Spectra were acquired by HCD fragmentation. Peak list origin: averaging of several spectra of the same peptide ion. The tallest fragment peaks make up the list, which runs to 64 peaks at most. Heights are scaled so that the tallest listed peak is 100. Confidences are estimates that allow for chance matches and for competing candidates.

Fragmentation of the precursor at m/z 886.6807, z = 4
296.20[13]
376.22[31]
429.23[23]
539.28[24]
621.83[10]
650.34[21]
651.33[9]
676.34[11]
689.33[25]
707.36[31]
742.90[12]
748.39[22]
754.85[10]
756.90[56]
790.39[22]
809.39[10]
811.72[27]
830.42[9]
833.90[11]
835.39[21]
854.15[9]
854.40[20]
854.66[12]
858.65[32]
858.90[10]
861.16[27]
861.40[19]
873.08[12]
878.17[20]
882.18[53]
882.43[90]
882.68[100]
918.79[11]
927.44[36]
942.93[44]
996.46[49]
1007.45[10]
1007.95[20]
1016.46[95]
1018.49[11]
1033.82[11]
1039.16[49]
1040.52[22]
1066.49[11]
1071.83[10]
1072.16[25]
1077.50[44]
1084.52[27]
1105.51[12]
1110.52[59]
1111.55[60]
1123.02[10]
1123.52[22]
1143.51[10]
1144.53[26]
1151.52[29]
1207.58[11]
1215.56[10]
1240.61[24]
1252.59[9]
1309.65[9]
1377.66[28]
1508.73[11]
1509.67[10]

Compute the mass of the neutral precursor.
3542.694 Da; that is (m/z − 1.00728) times 4.

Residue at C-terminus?
Residue: lysine (K).

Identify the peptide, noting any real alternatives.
{"LTVDKSRWQQGNVFSCSVMHEALHNHYTQK": "99%"}

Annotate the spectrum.
precursor-NH3++++ 13C (882.68); y17++ (1016.46); precursor-NH3++++ (882.43); y9+ (1111.55); y28+++ (1110.52); b13++ (756.90); precursor-H2O++++ (882.18); y25+++ (996.46); y26+++ (1039.16); y16++ (942.93); y27+++ (1077.50); y7+ (927.44); b12++ (707.36); y3+ (376.22); y20++ (1151.52); y11+ (1377.66); b21+++ (811.72); y11++ (689.33); y4+ (539.28); y10+ (1240.61); b4+ (429.23); y8+ (1040.52); y19++ 13C (1123.52); b13-NH3++ (748.39); y6+ (790.39); b22+++ (835.39); b11++ (650.34); y17-NH3++ (1007.95); b3-H2O+ (296.20); b23+++ (873.08); y5+ (676.34); b24+++ (918.79); y12+ (1508.73); b18++ (1018.49); y17-H2O++ (1007.45); y19++ (1123.02); b10++ (621.83); y12++ (754.85); y21++ (1215.56); b22++ (1252.59); b14++ (830.42)

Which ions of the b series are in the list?
b4, b10, b11, b12, b13, b14, b18, b21, b22, b23 and b24.